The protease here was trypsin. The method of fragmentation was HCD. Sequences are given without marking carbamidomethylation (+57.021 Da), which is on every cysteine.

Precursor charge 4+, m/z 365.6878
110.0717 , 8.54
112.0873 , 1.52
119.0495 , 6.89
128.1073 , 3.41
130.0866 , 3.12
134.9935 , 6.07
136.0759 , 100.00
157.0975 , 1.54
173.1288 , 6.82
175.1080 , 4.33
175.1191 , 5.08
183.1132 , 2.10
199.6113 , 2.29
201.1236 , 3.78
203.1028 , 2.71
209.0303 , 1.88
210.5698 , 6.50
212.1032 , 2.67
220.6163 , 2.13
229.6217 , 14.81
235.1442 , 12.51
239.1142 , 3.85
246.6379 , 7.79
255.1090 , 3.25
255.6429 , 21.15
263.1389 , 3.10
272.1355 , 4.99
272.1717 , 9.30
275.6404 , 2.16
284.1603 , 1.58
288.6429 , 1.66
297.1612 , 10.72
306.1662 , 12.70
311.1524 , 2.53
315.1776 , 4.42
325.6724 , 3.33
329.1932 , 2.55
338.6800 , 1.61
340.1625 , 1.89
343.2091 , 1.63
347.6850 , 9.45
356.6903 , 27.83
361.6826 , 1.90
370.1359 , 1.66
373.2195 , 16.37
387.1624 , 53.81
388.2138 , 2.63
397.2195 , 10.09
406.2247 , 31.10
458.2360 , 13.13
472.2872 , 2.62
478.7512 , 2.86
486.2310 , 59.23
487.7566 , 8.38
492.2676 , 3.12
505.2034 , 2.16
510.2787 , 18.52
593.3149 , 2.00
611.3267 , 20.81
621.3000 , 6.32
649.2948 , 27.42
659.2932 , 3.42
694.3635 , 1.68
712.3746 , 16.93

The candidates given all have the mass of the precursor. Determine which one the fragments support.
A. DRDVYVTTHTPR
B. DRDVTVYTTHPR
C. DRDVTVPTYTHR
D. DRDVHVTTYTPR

Answer: A
For the b and y ions, the match counts are 15 for A, 10 for B, 6 for C and 8 for D.

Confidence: very high, 99%
Peak assignments: 110.0717 (imm. H); 112.0873 (imm. R-NH3); 136.0759 (imm. Y); 173.1288 (VT-CO internal); 175.1080 (TT-CO internal); 175.1191 (y1); 183.1132 (VT-H2O internal); 201.1236 (VT internal); 203.1028 (TT internal); 235.1442 (VY-CO internal); 239.1142 (TH internal); 246.6379 (y4-H2O++); 255.1090 (b2-NH3); 255.6429 (y4++); 263.1389 (VY internal); 272.1355 (b2); 272.1717 (y2); 297.1612 (y5-H2O++); 306.1662 (y5++); 340.1625 (TTH internal); 347.6850 (y6-H2O++); 356.6903 (y6++); 370.1359 (b3-NH3); 373.2195 (y3); 387.1624 (b3); 397.2195 (y7-H2O++); 406.2247 (y7++); 458.2360 (a4); 478.7512 (y8-H2O++); 486.2310 (b4); 487.7566 (y8++); 492.2676 (y4-H2O); 510.2787 (y4); 593.3149 (y5-H2O); 611.3267 (y5); 621.3000 (a5); 649.2948 (b5); 694.3635 (y6-H2O); 712.3746 (y6)